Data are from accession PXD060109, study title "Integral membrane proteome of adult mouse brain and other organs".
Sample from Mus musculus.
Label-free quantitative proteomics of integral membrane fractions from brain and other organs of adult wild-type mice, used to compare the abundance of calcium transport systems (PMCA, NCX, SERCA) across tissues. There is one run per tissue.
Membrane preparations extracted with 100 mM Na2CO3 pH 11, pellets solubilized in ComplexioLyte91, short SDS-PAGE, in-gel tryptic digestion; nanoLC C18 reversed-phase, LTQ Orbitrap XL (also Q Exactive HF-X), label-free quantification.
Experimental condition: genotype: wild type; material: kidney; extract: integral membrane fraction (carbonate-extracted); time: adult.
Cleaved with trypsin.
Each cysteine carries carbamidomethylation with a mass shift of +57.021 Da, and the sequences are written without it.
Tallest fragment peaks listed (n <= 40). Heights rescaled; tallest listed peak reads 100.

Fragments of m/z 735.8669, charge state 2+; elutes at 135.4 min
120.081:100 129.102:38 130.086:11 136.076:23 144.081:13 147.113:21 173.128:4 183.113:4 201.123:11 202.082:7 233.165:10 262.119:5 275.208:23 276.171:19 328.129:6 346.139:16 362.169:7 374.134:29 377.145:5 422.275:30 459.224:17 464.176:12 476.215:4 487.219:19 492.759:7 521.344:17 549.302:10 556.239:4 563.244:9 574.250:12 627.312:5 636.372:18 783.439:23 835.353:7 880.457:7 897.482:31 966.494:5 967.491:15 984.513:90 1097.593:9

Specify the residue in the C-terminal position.
Lysine, symbol K.

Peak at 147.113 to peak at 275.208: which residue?
The residue mass of lysine (K) is 128.095, which matches the gap of 128.095.

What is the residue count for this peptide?
12 residues long.

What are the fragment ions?
120.081: imm(F) | 129.102: y1-18 | 130.086: y1-17 | 147.113: y1 | 173.128: internal LS-28 | 183.113: internal LS-18 | 201.123: internal LS | 202.082: internal SN | 262.119: internal NF | 275.208: y2 | 276.171: internal FK | 346.139: a3 | 362.169: internal FDV | 374.134: b3 | 377.145: internal NFD | 422.275: y3 | 459.224: a4 | 464.176: internal SNFD | 476.215: internal NFDV | 487.219: b4 | 492.759: y8^2 | 521.344: y4 | 549.302: y9^2 | 556.239: b5-18 | 574.250: b5 | 636.372: y5 | 783.439: y6 | 880.457: y7-17 | 897.482: y7 | 967.491: y8-17 | 984.513: y8 | 1097.593: y9

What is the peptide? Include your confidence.
[Gln->pyro-Glu]-QDFLSNFDVFKK
P(correct): 0.99